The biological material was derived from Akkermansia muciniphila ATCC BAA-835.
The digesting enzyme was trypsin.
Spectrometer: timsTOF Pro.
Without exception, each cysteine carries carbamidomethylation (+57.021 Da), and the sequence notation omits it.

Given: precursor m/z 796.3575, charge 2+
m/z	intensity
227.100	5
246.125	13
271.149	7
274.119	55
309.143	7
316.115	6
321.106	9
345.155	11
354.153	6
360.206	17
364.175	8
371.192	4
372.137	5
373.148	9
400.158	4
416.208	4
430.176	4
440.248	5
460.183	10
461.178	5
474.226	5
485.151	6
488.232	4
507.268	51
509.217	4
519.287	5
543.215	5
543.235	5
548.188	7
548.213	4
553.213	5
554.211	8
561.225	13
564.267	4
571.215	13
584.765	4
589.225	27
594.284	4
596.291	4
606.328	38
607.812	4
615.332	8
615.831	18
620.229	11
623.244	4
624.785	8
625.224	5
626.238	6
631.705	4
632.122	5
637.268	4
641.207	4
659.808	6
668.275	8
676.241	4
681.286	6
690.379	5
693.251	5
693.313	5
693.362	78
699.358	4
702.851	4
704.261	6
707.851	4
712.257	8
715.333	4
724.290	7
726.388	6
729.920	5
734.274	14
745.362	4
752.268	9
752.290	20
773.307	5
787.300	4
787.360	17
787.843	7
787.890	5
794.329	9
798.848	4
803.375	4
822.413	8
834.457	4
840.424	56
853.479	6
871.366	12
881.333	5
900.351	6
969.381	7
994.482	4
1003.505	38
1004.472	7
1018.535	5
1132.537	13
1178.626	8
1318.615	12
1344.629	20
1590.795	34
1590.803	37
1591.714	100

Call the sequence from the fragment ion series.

The precursor at m/z 796.3575, charge 2+, has a neutral mass of 1590.700 Da.

We read the y series from the C-terminus, starting from water plus a proton (19.018):
y? 360.206: +341.188 = residues not identified by this step
y? 507.268: +147.062 = F
y? 606.328: +99.060 = V
y? 693.362: +87.034 = S
y? 840.424: +147.062 = F
y? 1003.505: +163.081 = Y
y? 1132.537: +129.032 = E
y? 1318.615: +186.078 = a gap (could be W, or A + D, or E + G, in either order)
MH+ minus the last y ion: 273.09 = a gap (could be S + W, in either order)

From the N-terminus, the b series, with one proton (1.007) as its origin:
b2 274.119: +273.112 = a gap (could be C(+57.02) + L/I, or S + W, in either order)
b3 345.155: +71.036 = A
b4 460.183: +115.028 = D
b5 589.225: +129.042 = E
b6 752.290: +163.065 = Y

These steps get as far as [273.112 Da]ADEYFSVF[341.188 Da], leaving the gaps open.

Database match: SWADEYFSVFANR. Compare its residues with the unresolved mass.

273.112 Da is SW, whose residues add up to 273.111.
341.188 Da is ANR, whose residues add up to 341.181.
Whole peptide: calculated 1590.710 Da, measured 1590.700.

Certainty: 99%
Peaks accounted for: 360.206 [y3+] | 507.268 [y4+] | 606.328 [y5+] | 693.362 [y6+] | 840.424 [y7+] | 1003.505 [y8+] | 1132.537 [y9+] | 1318.615 [y11+] | 659.808 [y11++] | 274.119 [b2+] | 345.155 [b3+] | 460.183 [b4+] | 589.225 [b5+] | 752.290 [b6+] | 271.149 [y2-H2O+] | 822.413 [y7-H2O+] | 571.215 [b5-H2O+] | 734.274 [b6-H2O+] | 881.333 [b7-H2O+] | 246.125 [a2+] | 724.290 [a6+] | 787.360 [precursor-H2O++] | 787.843 [precursor-NH3++] | 1591.714 [precursor+] | 316.115 [int ADE] | 373.148 [int WAD]